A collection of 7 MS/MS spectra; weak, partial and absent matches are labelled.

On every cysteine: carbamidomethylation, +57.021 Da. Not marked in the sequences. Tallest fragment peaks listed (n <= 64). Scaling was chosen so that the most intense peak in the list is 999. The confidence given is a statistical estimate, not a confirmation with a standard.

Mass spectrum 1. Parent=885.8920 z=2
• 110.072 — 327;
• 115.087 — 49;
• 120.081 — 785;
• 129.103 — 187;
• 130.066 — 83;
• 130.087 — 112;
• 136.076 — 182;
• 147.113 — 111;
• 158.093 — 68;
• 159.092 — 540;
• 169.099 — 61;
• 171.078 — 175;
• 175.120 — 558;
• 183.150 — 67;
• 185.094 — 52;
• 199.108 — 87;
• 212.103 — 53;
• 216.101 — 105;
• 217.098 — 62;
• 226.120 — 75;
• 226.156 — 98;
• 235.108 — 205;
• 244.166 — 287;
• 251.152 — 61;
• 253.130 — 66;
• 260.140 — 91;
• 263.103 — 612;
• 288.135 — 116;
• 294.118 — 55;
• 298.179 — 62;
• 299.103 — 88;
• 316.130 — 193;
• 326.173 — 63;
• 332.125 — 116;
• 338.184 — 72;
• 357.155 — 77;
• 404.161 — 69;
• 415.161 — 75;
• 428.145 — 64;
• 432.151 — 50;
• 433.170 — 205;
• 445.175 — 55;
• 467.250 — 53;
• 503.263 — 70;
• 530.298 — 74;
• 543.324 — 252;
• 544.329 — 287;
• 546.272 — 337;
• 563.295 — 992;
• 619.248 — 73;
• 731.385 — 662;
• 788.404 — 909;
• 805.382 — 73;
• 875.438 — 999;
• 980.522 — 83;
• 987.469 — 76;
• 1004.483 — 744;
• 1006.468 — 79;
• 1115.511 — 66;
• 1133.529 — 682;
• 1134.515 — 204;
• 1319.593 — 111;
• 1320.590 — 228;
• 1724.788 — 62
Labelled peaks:
F immonium 120.081
Y immonium 136.076
y1-NH3+ 158.093
W immonium 159.092
int. PA 169.099
y1+ 175.120
int. GPA 226.120
a2+ 235.108
int. TW-CO 260.140
b2+ 263.103
int. TW 288.135
int. WE 316.130
b3-H2O+ 332.125
y2+ 338.184
b4-H2O+ 433.170
int. WEE 445.175
y5-NH3+ 546.272
y5+ 563.295
b5-H2O+ 619.248
y7+ 731.385
y8+ 788.404
y9+ 875.438
y10+ 1004.483
y11-H2O+ 1115.511
y11+ 1133.529
y12+ 1319.593
y12+ isotope 1320.590
Top hit: FDSTWEESGPAPGAYR at M+1 (0.99)
Observed mass: 1769.769 Da (M+1 peak)

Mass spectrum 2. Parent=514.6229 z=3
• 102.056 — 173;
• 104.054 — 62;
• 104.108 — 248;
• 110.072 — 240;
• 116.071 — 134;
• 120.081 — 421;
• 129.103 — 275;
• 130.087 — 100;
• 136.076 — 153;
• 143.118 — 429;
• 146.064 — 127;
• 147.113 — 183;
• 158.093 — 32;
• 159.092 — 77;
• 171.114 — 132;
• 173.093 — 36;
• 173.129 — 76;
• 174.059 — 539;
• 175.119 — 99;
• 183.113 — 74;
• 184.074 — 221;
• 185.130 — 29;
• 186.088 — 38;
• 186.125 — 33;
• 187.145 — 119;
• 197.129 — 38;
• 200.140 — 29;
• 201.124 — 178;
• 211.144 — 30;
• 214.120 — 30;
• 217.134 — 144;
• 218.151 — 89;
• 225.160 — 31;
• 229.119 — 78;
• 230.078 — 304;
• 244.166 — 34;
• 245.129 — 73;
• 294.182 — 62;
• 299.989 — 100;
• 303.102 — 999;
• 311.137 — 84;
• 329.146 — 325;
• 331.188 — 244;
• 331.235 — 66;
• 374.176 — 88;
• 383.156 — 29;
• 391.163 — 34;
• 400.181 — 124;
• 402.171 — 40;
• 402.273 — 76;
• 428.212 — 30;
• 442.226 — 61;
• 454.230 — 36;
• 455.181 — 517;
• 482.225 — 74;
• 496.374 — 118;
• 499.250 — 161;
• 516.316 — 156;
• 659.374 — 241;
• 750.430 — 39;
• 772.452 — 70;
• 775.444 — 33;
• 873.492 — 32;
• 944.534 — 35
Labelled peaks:
y1-H2O+ 129.103
y1-NH3+ 130.087
a2+ 143.118
y1+ 147.113
b2+ 171.114
y2-H2O+ 200.140
y2-NH3+ 201.124
y2+ 218.151
int. VDN 329.146
y3+ 331.235
b4-NH3+ 383.156
b4+ 400.181
y4+ 402.273
int. VDNV 428.212
b5-NH3+ 482.225
b5+ 499.250
y5+ 516.316
y6+ 659.374
y7+ 772.452
y8+ 873.492
y9+ 944.534
Top hit: AVDNVVATIE[+14.0157]NALAK (0.90)
Observed mass: 1540.847 Da

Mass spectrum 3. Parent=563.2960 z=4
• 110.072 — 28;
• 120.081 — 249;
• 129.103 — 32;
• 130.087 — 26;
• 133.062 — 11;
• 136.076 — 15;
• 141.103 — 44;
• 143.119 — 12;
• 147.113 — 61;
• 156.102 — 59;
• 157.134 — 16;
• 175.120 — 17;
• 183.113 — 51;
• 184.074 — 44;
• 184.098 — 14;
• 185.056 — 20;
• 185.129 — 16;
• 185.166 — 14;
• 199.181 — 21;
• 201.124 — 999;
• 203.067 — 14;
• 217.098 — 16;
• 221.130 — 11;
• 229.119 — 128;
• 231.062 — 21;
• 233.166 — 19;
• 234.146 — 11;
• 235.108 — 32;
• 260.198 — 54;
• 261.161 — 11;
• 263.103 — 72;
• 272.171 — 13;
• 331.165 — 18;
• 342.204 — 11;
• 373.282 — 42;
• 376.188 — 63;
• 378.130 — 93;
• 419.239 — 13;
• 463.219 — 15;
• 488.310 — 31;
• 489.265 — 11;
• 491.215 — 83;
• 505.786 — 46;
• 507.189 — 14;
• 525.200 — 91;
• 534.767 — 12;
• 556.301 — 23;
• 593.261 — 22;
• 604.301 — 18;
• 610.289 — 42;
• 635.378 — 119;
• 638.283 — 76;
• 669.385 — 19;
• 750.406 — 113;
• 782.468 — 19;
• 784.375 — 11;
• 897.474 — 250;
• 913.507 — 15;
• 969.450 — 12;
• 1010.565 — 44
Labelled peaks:
H immonium 110.072
F immonium 120.081
y1-H2O+ 129.103
y1-NH3+ 130.087
a2+ 143.119
y1+ 147.113
y2+ 234.146
y9++ 534.767
y6+ 784.375
y8+ 969.450
Top hit: VAEN[+0.9840]LQEVLALVGQHFEHSK at M+1 (0.45); else VAENLQEVLALVGQHFEHSK at M+2 (0.15); else VAENLQ[+0.9840]EVLALVGQHFEHSK at M+1 (0.10)
The extra dalton could be deamidation or an isotope peak.
Observed mass: 2249.155 Da (M+1 peak)

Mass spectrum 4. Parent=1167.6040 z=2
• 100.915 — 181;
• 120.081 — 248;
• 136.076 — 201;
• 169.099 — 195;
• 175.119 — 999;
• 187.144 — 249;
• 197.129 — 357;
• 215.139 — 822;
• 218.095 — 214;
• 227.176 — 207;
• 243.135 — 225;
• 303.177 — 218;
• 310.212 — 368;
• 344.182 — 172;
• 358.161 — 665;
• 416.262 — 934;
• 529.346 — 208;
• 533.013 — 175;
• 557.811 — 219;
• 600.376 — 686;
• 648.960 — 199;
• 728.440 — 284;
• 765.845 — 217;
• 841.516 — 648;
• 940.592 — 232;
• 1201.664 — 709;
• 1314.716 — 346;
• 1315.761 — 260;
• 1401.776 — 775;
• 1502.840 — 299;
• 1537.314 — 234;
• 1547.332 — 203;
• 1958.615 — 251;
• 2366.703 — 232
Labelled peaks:
y1+ 175.119
a2+ 187.144
b2-H2O+ 197.129
b2+ 215.139
int. II 227.176
int. LE 243.135
y2+ 303.177
b3-H2O+ 310.212
int. TLE 344.182
int. LED 358.161
y3+ 416.262
y4+ 529.346
y5+ 600.376
y6+ 728.440
y7+ 841.516
y8+ 940.592
y10+ 1201.664
y12+ 1401.776
y13+ 1502.840
Top hit: ITLEDMQ[+0.9840]TSLCTVLQAIIQR (0.50); else ITLEDMQTSLCTVLQAIIQR at M+1 (0.35)
The extra dalton could be deamidation or an isotope peak.
Observed mass: 2333.193 Da

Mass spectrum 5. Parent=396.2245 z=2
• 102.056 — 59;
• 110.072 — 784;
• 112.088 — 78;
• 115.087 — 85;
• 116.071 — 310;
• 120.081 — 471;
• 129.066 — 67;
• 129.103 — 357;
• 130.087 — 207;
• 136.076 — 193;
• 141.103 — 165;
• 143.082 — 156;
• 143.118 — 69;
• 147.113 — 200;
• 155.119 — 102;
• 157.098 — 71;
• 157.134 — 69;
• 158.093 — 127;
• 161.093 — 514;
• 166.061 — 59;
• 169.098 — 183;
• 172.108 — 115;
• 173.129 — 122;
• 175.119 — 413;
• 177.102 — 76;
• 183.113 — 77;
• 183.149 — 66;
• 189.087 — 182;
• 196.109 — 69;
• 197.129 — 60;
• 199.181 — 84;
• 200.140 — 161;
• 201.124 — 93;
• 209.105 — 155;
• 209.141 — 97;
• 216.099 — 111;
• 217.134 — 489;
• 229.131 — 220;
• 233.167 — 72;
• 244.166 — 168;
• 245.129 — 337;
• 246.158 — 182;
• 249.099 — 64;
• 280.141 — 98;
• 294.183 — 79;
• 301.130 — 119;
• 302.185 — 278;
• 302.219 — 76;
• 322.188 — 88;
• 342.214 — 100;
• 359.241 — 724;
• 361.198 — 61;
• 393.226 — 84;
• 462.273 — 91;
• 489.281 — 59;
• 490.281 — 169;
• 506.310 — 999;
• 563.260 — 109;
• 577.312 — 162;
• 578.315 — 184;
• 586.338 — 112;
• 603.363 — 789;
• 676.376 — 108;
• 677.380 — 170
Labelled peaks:
F immonium 120.081
a2+ 161.093
y1-NH3+ 172.108
b2+ 189.087
y2-NH3+ 229.131
y2+ 246.158
y5++ 302.185
y3-NH3+ 342.214
y3+ 359.241
y4-NH3+ 489.281
y4+ 506.310
y5-NH3+ 586.338
y5+ 603.363
Top hit: TSPFIGR[+14.0157] (0.55)
Observed mass: 790.434 Da

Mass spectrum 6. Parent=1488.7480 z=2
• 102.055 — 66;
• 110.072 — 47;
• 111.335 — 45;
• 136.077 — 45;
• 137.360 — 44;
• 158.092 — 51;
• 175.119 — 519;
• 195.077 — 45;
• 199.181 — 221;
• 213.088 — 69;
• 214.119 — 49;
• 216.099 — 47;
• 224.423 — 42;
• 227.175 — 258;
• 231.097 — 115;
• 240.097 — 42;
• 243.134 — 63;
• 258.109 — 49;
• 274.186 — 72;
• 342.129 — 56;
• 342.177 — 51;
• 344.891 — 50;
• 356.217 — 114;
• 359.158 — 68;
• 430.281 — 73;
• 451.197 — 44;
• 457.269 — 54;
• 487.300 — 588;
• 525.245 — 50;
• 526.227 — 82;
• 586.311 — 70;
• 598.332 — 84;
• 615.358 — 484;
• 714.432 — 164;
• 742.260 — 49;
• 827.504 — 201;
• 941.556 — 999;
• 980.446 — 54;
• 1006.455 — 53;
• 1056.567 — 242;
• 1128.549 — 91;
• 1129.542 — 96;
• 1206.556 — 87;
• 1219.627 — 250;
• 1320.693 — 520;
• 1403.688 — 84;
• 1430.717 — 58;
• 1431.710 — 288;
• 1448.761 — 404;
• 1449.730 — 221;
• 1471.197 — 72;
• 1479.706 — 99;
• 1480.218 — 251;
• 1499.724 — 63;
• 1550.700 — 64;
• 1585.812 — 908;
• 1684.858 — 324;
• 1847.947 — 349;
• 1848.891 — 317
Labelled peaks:
E immonium 102.055
H immonium 110.072
Y immonium 136.077
y1-NH3+ 158.092
y1+ 175.119
a2+ 199.181
int. ET-H2O 213.088
int. NV 214.119
int. QS 216.099
b2+ 227.175
int. ET 231.097
int. EQ-H2O 240.097
int. LE 243.134
int. EQ 258.109
y2+ 274.186
int. VQGG 342.177
b3+ 356.217
int. TEQ 359.158
y4+ 430.281
b4+ 457.269
y5+ 487.300
b5+ 586.311
y6-NH3+ 598.332
y6+ 615.358
y7+ 714.432
y8+ 827.504
y9+ 941.556
y10+ 1056.567
b10+ 1128.549
y11+ 1219.627
y12+ 1320.693
y13-H2O+ 1430.717
y25++ 1431.710
y13+ 1448.761
precursor-NH3++ 1479.706
precursor-NH3++ isotope 1480.218
y14+ 1585.812
y15+ 1684.858
y16+ 1847.947
Top hit: LLETEQSNNVYVHQTYDNLVQGGVVR at M+1 (0.95)
Observed mass: 2975.481 Da (M+1 peak)

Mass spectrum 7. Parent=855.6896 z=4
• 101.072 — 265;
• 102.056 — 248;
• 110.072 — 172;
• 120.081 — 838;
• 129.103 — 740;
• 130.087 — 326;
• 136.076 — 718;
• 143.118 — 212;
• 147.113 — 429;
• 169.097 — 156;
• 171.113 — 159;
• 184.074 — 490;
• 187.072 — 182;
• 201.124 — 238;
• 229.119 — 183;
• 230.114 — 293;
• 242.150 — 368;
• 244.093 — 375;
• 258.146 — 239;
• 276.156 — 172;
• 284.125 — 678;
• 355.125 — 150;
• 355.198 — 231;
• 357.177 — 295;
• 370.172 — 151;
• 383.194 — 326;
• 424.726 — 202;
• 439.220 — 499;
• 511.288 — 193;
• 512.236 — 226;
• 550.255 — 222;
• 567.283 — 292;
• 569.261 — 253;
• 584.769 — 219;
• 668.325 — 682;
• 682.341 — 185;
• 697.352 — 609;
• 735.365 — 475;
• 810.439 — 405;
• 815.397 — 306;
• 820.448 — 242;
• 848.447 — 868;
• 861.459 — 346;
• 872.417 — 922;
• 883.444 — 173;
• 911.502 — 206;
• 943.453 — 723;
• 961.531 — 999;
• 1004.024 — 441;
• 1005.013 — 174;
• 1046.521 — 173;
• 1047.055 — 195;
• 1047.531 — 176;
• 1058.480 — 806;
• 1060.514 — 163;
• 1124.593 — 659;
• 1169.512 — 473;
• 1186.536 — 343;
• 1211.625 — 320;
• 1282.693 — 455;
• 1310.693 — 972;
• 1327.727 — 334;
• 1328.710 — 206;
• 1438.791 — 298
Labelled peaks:
Q immonium 101.072
E immonium 102.056
F immonium 120.081
y1-H2O+ 129.103
y1-NH3+ 130.087
Y immonium 136.076
int. GL-CO 143.118
y1+ 147.113
int. PA 169.097
int. GL 171.113
int. AD 187.072
int. VE-CO 201.124
int. VE 229.119
int. TQ 230.114
int. LQ 242.150
int. QD 244.093
y2-H2O+ 258.146
y2+ 276.156
int. PAD 284.125
int. LQD 357.177
int. PADV 383.194
b7++ 424.726
y3+ 439.220
int. PADVE 512.236
y4-NH3+ 550.255
y4+ 567.283
int. PADVEG 569.261
y10-H2O++ 584.769
y5+ 668.325
b6+ 735.365
y6+ 815.397
a7+ 820.448
b7+ 848.447
b15++ 861.459
y7+ 872.417
y8+ 943.453
b8+ 961.531
b18++ 1004.024
y19-NH3++ 1046.521
y9+ 1058.480
b9+ 1124.593
y10-NH3+ 1169.512
y10+ 1186.536
b10+ 1211.625
a11+ 1282.693
b11+ 1310.693
b12+ 1438.791
Top hit: RIYMGNLLYSVKPADVEGLLQDAGFTQYEK at M+1 (0.99)
Observed mass: 3418.729 Da (M+1 peak)

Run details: The sample was obtained from Neurospora crassa. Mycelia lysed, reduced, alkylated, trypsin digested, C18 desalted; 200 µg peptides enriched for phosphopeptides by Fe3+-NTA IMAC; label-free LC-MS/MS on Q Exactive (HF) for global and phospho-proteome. The sample: strain: FGSC 2489; genotype: wild type; medium: Vogel's salts, pre-grown on 2% sucrose; treatment: cellobiose; dose: 0.5%; time: 2 minute. The sample was digested using trypsin.